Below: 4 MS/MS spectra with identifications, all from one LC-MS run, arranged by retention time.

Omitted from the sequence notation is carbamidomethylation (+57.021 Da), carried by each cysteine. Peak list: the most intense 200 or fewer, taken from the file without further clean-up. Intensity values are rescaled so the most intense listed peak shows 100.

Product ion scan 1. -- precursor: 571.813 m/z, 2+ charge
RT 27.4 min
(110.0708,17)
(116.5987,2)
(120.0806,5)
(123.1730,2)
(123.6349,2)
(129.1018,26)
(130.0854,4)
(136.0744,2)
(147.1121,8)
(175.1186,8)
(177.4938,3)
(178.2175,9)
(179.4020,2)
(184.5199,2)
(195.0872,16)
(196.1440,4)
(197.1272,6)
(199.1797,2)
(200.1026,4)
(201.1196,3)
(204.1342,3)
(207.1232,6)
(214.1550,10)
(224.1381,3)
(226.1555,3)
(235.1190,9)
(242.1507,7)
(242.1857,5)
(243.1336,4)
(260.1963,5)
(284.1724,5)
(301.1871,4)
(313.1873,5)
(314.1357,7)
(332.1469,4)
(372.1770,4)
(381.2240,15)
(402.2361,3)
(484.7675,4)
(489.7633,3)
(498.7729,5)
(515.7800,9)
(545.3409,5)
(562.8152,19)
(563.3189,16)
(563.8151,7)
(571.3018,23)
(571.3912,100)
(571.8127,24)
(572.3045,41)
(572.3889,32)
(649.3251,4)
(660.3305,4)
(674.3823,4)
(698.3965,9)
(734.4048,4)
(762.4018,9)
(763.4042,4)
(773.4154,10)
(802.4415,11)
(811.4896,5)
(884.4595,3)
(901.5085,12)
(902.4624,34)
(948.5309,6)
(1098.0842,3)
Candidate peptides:
* HGHLGFLPHK - 0.99
Intensity explained: 33%; Bond coverage: 7 of 9; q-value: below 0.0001; Precursor neutral mass: 1141.611 Da
Annotation:
- 147.11: y1
- 284.17: y2
- 381.22: y3
- 698.40: y6
- 811.49: y7
- 948.53: y8
- 195.09: b2
- 332.15: b3
- 649.33: b6
- 762.40: b7
- 129.10: y1-H2O
- 130.09: y1-NH3
- 314.14: b3-H2O
- 489.76: b9-H2O^2
- 734.40: a7
- 562.82: parent-H2O^2
- 571.81: parent^2
- 110.07: immonium H
- 120.08: immonium F
- 563.32: parent-H2O^2 isotope
- 763.40: b7 isotope

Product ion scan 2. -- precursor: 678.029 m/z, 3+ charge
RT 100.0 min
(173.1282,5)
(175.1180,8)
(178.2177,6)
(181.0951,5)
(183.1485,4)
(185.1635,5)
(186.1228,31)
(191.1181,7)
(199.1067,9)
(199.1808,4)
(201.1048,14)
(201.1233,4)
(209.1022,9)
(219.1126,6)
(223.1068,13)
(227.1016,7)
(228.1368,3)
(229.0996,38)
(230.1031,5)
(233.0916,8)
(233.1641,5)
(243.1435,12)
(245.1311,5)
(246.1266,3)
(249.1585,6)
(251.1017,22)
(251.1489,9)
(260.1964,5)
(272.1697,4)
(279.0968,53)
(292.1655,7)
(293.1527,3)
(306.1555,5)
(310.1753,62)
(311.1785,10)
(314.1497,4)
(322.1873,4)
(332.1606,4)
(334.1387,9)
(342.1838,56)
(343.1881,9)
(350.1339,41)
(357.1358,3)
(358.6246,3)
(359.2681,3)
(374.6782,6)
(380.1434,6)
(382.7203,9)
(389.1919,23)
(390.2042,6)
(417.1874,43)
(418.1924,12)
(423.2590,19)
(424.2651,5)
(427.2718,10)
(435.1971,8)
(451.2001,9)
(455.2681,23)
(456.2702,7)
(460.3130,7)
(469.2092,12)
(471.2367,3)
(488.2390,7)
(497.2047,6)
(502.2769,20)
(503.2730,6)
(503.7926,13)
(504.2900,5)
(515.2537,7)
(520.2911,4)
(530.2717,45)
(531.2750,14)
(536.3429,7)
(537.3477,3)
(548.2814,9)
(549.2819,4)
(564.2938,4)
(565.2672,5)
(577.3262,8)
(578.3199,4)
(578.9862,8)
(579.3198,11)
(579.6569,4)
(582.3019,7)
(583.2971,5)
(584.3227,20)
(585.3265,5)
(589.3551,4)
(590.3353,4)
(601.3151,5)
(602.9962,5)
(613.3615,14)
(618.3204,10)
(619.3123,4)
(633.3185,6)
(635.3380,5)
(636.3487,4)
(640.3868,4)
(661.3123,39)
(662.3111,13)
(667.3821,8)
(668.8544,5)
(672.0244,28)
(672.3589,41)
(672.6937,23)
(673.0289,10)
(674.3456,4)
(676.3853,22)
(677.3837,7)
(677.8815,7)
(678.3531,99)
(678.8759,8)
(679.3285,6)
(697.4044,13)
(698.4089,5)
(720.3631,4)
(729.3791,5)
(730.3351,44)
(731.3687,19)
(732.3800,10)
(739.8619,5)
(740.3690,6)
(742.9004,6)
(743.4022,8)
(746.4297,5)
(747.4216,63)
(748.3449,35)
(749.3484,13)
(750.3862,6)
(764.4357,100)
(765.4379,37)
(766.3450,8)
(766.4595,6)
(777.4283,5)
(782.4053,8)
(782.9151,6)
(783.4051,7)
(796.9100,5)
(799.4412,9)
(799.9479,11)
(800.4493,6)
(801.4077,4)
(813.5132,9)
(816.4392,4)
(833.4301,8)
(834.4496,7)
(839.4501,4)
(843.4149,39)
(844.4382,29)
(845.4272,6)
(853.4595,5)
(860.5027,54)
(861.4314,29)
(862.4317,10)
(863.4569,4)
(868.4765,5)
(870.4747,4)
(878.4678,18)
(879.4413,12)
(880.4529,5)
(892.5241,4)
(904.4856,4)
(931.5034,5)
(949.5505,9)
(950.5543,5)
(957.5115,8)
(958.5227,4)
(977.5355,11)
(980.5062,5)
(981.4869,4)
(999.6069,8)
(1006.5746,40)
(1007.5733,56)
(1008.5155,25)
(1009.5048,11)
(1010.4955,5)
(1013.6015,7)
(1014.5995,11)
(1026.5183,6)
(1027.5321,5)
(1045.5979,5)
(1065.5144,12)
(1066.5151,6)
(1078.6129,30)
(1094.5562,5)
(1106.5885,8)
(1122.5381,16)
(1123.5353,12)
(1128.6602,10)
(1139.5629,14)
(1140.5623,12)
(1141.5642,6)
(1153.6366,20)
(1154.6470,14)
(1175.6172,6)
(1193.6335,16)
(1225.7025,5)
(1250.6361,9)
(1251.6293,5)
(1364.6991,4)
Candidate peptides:
* EPAHLMSLFGGKPMIIYK - 0.99
Intensity explained: 47%; Bond coverage: 14 of 17; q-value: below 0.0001; Precursor neutral mass: 2031.065 Da
Annotation:
- 310.18: y2
- 423.26: y3
- 536.34: y4
- 667.38: y5
- 764.44: y6
- 382.72: y6^2
- 892.52: y7
- 949.55: y8
- 1006.57: y9
- 503.79: y9^2
- 1153.64: y10
- 577.33: y10^2
- 742.90: y13^2
- 799.44: y14^2
- 578.99: y15^3
- 227.10: b2
- 435.20: b4
- 548.28: b5
- 766.35: b7
- 879.44: b8
- 292.17: y2-H2O
- 293.15: y2-NH3
- 417.19: b4-H2O
- 530.27: b5-H2O
- 661.31: b6-H2O
- 748.34: b7-H2O
- 374.68: b7-H2O^2
- 861.43: b8-H2O
- 1065.51: b10-H2O
- 1122.54: b11-H2O
- 1250.64: b12-H2O
- 674.35: b13-H2O^2
- 739.86: b14-H2O^2
- 199.11: a2
- 672.02: parent-H2O^3
- 672.36: parent-NH3^3
- 173.13: internal-SL-CO
- 186.12: internal-GK
- 201.10: internal-PM-CO
- 201.12: internal-SL
- 209.10: internal-AH
- 229.10: internal-PM
- 243.14: internal-GGK
- 245.13: internal-LM
- 251.15: internal-HL
- 306.16: internal-PAH
- 314.15: internal-LMS-H2O
- 322.19: internal-AHL
- 332.16: internal-LMS
- 342.18: internal-PMI
- 455.27: internal-PMII
- 230.10: internal-PM isotope
- 311.18: y2 isotope
- 343.19: internal-PMI isotope
- 418.19: b4-H2O isotope
- 424.27: y3 isotope
- 456.27: internal-PMII isotope
- 504.29: y9^2 isotope
- 531.28: b5-H2O isotope
- 537.35: y4 isotope
- 549.28: b5 isotope
- 579.32: y15^3 isotope
- 579.66: y15^3 2nd isotope
- 662.31: b6-H2O isotope
- 672.69: parent-NH3^3 isotope
- 673.03: parent-NH3^3 2nd isotope
- 740.37: b14-H2O^2 isotope
- 743.40: y13^2 isotope
- 749.35: b7-H2O isotope
- 765.44: y6 isotope
- 799.95: y14^2 isotope
- 800.45: y14^2 2nd isotope
- 862.43: b8-H2O isotope
- 950.55: y8 isotope
- 1066.52: b10-H2O isotope
- 1123.54: b11-H2O isotope
- 1154.65: y10 isotope
- 1251.63: b12-H2O isotope
Apparently also in the isolation window: SYEVTVENFLR (2+, m/z 678.84): y1 175.12, b2 251.10, b3 380.14, y5 678.35, b6 679.33, y6 777.43, y7 878.47, y8 977.54, y9 1106.59

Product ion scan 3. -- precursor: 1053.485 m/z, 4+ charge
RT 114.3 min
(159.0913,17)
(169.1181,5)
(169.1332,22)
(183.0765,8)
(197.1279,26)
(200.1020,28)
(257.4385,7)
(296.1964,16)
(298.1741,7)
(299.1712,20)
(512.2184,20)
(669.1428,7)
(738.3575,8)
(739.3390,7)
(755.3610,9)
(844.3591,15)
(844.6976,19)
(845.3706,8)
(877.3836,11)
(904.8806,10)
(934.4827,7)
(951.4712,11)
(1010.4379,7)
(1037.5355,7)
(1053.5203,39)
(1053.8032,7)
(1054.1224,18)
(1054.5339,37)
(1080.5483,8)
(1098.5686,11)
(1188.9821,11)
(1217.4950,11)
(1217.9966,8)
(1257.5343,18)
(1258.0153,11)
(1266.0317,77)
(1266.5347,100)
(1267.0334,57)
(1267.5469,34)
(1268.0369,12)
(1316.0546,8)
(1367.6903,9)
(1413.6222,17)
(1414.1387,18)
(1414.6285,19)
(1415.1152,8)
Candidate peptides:
* AQVLGNGDPVFWTPVVPGPMEPDGKDEEEEEEEEKAEK - 0.90
Intensity explained: 67%; Bond coverage: 11 of 37; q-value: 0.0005; Precursor neutral mass: 4209.911 Da
Annotation:
- 1010.44: y17^2
- 1188.98: y20^2
- 1217.50: y21^2
- 1266.03: y22^2
- 844.36: y22^3
- 877.38: y23^3
- 1413.62: y25^2
- 200.10: b2
- 299.17: b3
- 755.36: b8
- 951.47: b10
- 1098.57: b11
- 1257.53: y22-NH3^2
- 183.08: b2-NH3
- 1080.55: b11-H2O
- 1367.69: b13-H2O
- 169.13: internal-PV-CO
- 197.13: internal-PV
- 296.20: internal-PVV
- 298.17: internal-TPV
- 512.22: internal-PGPME
- 159.09: immonium W
- 844.70: y22^3 isotope
- 1218.00: y21^2 isotope
- 1266.53: y22^2 isotope
- 1267.03: y22^2 2nd isotope

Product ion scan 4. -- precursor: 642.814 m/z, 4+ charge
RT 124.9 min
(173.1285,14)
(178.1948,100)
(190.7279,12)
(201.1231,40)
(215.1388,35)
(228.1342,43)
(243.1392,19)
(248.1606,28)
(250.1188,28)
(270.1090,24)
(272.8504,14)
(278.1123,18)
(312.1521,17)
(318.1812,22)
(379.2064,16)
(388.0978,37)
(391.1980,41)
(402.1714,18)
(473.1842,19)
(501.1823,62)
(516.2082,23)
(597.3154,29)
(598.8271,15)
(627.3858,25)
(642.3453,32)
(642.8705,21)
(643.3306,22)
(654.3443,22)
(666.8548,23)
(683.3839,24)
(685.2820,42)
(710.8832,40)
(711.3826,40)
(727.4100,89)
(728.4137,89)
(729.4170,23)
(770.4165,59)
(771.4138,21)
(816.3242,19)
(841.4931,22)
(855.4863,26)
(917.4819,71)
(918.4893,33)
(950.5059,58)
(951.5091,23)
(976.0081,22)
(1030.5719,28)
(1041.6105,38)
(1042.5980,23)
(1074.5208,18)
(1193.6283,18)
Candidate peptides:
* EENKSDMNTVLNYIFSHAQVTK - 0.90
Intensity explained: 33%; Bond coverage: 8 of 21; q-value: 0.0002; Precursor neutral mass: 2567.227 Da
Annotation:
- 248.16: y2
- 683.38: y6
- 770.42: y7
- 917.48: y8
- 1030.57: y9
- 1193.63: y10
- 597.32: y10^2
- 654.34: y11^2
- 710.88: y12^2
- 685.28: b6-H2O
- 816.32: b7-H2O
- 516.21: b9-H2O^2
- 391.20: internal-LNY
- 711.38: y12^2 isotope
- 771.41: y7 isotope
- 918.49: y8 isotope

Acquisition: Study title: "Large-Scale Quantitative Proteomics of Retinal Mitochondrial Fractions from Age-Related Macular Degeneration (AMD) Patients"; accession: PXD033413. organism=Homo sapiens. Sample details: material: retinal pigment epithelium, organelle-enriched fraction; clinical group: early AMD (Minnesota Grading System stage 2). The digestion used trypsin. Instrument = Orbitrap Fusion Lumos.